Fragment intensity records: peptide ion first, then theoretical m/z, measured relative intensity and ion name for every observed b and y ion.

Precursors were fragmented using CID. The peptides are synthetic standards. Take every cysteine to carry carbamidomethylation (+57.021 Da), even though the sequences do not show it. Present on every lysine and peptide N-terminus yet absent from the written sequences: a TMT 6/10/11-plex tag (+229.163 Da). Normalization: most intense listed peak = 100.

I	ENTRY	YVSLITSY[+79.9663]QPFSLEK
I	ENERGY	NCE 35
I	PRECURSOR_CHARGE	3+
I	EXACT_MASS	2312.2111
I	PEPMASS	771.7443
#mass | abundance | Annotation
309.70 | 1 | y3++
353.22 | 2 | y4++
376.28 | 72 | y1
393.23 | 11 | b1
426.76 | 5 | y5++
475.28 | 95 | y6++
492.30 | 20 | b2
505.32 | 100 | y2
539.31 | 27 | y7++
579.33 | 4 | b3
618.40 | 45 | y3
660.83 | 26 | y8++
692.42 | 16 | b4
704.34 | 22 | y9++
705.43 | 65 | y4
754.87 | 77 | y10++
805.50 | 88 | b5
811.41 | 4 | y11++
852.50 | 8 | y5
867.95 | 4 | y12++
906.55 | 38 | b6
911.47 | 10 | y13++
949.56 | 73 | y6
961.00 | 14 | y14++
993.58 | 14 | b7
1077.61 | 12 | y7
1236.61 | 13 | b8
1320.64 | 4 | y8
1364.67 | 72 | b9

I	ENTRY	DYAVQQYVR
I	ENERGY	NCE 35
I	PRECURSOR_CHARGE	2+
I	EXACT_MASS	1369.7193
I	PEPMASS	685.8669
#mass | abundance | Annotation
274.19 | 5 | y2
345.20 | 74 | b1
437.25 | 9 | y3
508.26 | 33 | b2
565.31 | 13 | y4
579.30 | 92 | b3
678.37 | 69 | b4
693.37 | 22 | y5
792.44 | 30 | y6
806.42 | 50 | b5
863.47 | 47 | y7
934.48 | 60 | b6
1026.54 | 100 | y8
1097.55 | 39 | b7
1196.61 | 36 | b8

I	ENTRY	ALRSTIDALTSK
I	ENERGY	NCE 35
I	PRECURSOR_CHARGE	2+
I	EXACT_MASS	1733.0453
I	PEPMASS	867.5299
#mass | abundance | Annotation
376.28 | 7 | y1
463.31 | 9 | y2
564.36 | 11 | y3
570.39 | 7 | b3
677.44 | 4 | y4
748.48 | 100 | y5
758.47 | 2 | b5
871.56 | 2 | b6
986.58 | 98 | b7
1057.62 | 2 | b8
1077.64 | 2 | y8
1164.67 | 7 | y9
1170.70 | 7 | b9
1271.75 | 4 | b10
1358.78 | 7 | b11